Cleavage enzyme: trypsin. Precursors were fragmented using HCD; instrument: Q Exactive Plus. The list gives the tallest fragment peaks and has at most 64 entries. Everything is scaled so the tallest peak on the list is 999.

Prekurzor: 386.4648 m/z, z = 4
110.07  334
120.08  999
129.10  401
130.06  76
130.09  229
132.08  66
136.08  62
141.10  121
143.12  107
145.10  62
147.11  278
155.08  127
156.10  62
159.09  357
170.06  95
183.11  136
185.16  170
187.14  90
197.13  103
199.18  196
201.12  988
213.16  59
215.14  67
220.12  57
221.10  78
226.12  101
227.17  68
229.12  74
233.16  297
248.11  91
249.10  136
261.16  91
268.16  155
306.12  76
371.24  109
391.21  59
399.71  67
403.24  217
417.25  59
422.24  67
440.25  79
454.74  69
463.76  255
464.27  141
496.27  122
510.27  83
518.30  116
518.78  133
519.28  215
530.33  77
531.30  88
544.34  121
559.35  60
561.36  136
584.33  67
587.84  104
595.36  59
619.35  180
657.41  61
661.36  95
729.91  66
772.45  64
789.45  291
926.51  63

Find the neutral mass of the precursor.
Mass (neutral) 1541.830 Da, computed as (m/z − 1.00728) × 4.

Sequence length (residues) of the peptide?
A total of 13 residues.

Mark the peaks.
147.11 [y1], 417.25 [y3], 518.30 [y4], 619.35 [y5], 789.45 [y7], 926.51 [y8], 463.76 [y8++], 584.33 [y10++], 229.12 [b2], 129.10 [y1-H2O], 130.09 [y1-NH3], 518.78 [y9-H2O++], 519.28 [y9-NH3++], 201.12 [a2], 187.14 [LT-CO internal], 197.13 [LT-H2O internal], 215.14 [LT internal], 233.16 [LF-CO internal], 261.16 [LF internal], 110.07 [imm H], 120.08 [imm F]

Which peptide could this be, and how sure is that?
{"DLFIQHGLTTNRK": 0.99}

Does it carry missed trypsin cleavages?
1 (after R12).

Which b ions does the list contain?
b2.

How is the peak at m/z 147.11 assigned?
Ion: y1. m/z: 147.11. Corresponds to the last residue (K), charge 1+.

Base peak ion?
m/z 120.08 is assigned as imm F, that is, the immonium ion of phenylalanine.